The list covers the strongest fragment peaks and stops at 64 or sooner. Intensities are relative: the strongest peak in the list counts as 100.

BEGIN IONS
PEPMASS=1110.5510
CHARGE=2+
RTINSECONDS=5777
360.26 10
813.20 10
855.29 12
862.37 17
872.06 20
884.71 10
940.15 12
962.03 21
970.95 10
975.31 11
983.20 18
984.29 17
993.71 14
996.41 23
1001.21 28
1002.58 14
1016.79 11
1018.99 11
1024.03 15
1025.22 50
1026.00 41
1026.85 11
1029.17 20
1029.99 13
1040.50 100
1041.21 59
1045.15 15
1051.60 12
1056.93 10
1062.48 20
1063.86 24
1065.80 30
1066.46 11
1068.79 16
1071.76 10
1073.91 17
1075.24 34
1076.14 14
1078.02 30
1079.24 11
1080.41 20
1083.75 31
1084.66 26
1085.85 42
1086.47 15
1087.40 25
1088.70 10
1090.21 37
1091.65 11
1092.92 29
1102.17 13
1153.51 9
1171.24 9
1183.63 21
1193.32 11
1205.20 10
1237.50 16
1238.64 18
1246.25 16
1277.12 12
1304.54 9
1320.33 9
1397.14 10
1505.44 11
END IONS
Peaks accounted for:
y4 360.26
y8 862.37
y9 975.31
y10 1090.21
y11 1237.50
Peptide call: (+57.02)-IPESGGDNGVFDIFELIGGAR
Probability correct: 40%
Neutral mass: 2219.087 Da

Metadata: Digestion was done with trypsin. Tandem mass spectra were obtained by CID. Fragments were measured at unit resolution, so match them within 0.5 m/z.